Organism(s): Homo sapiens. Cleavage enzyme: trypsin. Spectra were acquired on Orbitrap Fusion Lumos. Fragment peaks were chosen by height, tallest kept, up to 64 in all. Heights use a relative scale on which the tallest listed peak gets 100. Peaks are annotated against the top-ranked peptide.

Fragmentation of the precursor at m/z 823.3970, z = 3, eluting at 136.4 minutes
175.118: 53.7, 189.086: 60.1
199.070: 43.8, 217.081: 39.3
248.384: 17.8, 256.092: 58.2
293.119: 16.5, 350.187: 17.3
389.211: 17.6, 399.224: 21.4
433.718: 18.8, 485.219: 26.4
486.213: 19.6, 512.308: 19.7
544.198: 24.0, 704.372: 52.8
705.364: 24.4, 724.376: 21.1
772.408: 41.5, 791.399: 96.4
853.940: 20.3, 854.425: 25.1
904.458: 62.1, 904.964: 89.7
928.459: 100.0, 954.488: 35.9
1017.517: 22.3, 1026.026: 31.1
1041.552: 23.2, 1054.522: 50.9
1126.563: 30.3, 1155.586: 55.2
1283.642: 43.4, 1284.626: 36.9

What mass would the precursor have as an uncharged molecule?
By the relation M = (m/z − 1.00728) × 3, M is 2467.169 Da.

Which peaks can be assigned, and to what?
175.118 = y1 +R | 389.211 = y3 +VD | 704.372 = y6 +PFA | 791.399 = y7 +S | 928.459 = y8 +H | 1041.552 = y9 +L | 1155.586 = y10 +N | 1283.642 = y11 +Q | 772.408 = y13++ +FL | 853.940 = y14++ +Y | 904.458 = y15++ +T | 1026.026 = y18++ +GSV | 1054.522 = y19++ +G | 1126.563 = y21++ +GS | 217.081 = b2 +DT | 1017.517 = y18-NH3++ | 199.070 = b2-H2O | 256.092 = b3-H2O | 544.198 = b7-H2O | 189.086 = a2 | 904.964 = y15++ M+1

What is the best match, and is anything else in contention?
DTGSGGSVTYFLQNLHSPFAVDR (prob. 0.99)

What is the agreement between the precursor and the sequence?
With a calculated m/z of 823.3995, the error comes to -3.1 ppm.

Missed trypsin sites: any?
Count: 0.

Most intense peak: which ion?
m/z 928.459 is identified as y8, representing the last 8 residues (HSPFAVDR), charge 1+.